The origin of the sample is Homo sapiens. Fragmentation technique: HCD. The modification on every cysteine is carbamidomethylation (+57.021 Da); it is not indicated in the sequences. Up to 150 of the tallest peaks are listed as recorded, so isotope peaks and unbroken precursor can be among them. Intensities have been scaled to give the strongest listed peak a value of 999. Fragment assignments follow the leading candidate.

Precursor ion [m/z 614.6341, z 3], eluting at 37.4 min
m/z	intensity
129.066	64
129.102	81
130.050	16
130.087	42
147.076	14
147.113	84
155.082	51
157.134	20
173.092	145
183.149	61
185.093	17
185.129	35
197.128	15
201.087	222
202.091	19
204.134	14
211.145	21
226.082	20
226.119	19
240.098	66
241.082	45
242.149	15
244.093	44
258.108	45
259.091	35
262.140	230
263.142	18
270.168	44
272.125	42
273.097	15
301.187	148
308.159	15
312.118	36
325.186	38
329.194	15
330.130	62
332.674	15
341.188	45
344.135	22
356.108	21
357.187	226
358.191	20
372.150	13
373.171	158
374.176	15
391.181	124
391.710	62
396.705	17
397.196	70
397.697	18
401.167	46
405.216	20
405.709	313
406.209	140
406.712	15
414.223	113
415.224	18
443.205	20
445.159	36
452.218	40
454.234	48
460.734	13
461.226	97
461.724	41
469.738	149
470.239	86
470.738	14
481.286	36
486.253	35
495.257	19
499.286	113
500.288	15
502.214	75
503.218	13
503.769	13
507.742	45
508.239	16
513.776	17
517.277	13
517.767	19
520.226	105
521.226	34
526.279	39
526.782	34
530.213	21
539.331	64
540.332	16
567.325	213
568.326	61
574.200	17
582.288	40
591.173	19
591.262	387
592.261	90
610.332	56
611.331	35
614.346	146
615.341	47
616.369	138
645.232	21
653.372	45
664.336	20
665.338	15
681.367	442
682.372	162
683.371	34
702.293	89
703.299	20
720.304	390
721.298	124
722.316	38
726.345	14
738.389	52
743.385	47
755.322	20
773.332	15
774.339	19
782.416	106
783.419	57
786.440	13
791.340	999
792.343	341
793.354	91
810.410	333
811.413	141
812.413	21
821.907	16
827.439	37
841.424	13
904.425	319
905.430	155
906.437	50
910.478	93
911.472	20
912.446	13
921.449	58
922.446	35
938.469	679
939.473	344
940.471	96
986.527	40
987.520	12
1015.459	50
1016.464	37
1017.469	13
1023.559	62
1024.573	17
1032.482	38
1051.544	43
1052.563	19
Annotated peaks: 147.113 y1 +K | 262.140 y2 +D | 391.181 y3 +E | 520.226 y4 +E | 591.262 y5 +A | 720.304 y6 +E | 791.340 y7 +A | 904.425 y8 +I | 1032.482 y9 +Q | 201.087 b2 +AE | 357.187 b3 +R | 567.325 b5 +PL | 681.367 b6 +N | 341.188 b6++ | 810.410 b7 +E | 405.709 b7++ | 938.469 b8 +Q | 469.738 b8++ | 1051.544 b9 +I | 526.279 b9++ | 129.102 y1-H2O | 130.087 y1-NH3 | 373.171 y3-H2O | 502.214 y4-H2O | 702.293 y6-H2O | 773.332 y7-H2O | 1015.459 y9-NH3 | 507.742 y9-H2O++ | 664.336 b6-NH3 | 332.674 b6-NH3++ | 396.705 b7-H2O++ | 397.196 b7-NH3++ | 921.449 b8-NH3 | 460.734 b8-H2O++ | 461.226 b8-NH3++ | 517.277 b9-H2O++ | 517.767 b9-NH3++ | 173.092 a2 | 329.194 a3 | 539.331 a5 | 653.372 a6 | 782.416 a7 | 910.478 a8 | 1023.559 a9 | 157.134 IA-CO internal | 183.149 PL-CO internal | 185.129 IA internal | 211.145 PL internal | 226.082 NE-H2O internal | 240.098 EQ-H2O internal | 241.082 EE-H2O internal | 242.149 QI internal | 244.093 NE internal | 258.108 EQ internal | 259.091 EE internal | 272.125 AEA internal | 312.118 EAE-H2O internal | 325.186 PLN internal | 330.130 EAE internal | 372.150 NEQ internal | 401.167 AEAE internal | 445.159 AEED internal | 481.286 RPLN internal | 582.288 PLNEQ internal | 202.091 b2 M+1 | 263.142 y2 M+1 | 358.191 b3 M+1 | 374.176 y3-H2O M+1 | 397.697 b7-NH3++ M+1 | 406.209 b7++ M+1 | 406.712 b7++ M+2 | 461.724 b8-NH3++ M+1 | 470.239 b8++ M+1 | 470.738 b8++ M+2 | 503.218 y4-H2O M+1 | 508.239 y9-H2O++ M+1 | 521.226 y4 M+1 | 526.782 b9++ M+1 | 540.332 a5 M+1 | 568.326 b5 M+1 | 592.261 y5 M+1 | 665.338 b6-NH3 M+1 | 682.372 b6 M+1 | 683.371 b6 M+2 | 703.299 y6-H2O M+1 | 783.419 a7 M+1 | 792.343 y7 M+1 | 811.413 b7 M+1 | 812.413 b7 M+2 | 905.430 y8 M+1 | 906.437 y8 M+2 | 922.446 b8-NH3 M+1 | 939.473 b8 M+1 | 940.471 b8 M+2 | 1016.464 y9-NH3 M+1 | 1017.469 y9-NH3 M+2
Possible peptides:
1) AERPLNEQIAEAEEDK (confidence 99%)
PTMs: none; Molecular formula: C76H124N22O31; Protein match: Secretogranin-3 (SCG3, Q8WXD2); Protein positions: 38-53; Precursor neutral mass: 1840.880 Da; Residues whose order the peaks leave open: A1-E2, P4-L5